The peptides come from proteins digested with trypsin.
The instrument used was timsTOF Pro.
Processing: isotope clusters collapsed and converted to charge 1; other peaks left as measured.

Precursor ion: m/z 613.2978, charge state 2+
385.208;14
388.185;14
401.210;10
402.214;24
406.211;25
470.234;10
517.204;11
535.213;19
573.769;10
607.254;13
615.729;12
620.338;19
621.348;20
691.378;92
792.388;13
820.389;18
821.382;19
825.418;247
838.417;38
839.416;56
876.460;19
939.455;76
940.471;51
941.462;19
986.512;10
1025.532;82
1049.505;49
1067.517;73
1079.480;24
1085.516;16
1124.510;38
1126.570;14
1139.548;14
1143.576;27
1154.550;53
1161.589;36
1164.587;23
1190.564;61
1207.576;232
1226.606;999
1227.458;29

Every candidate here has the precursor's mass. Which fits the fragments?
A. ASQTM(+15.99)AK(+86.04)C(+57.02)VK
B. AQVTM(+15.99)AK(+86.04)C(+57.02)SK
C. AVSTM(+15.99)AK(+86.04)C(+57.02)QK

A - ASQTM(+15.99)AK(+86.04)C(+57.02)VK. Matched b and y ions by option: 12 for A, 2 for B and 2 for C.

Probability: 90%
Ions assigned: b4 = 388.19, y3 = 406.21, y7(2+) = 470.23, b5-H2O = 517.20, b5 = 535.21, y4 = 620.34, y5 = 691.38, a7 = 792.39, b7 = 820.39, y6-NH3 = 821.38, y6 = 838.42, y7 = 939.46, y8-H2O = 1049.51, y8 = 1067.52, b9 = 1079.48, y9 = 1154.55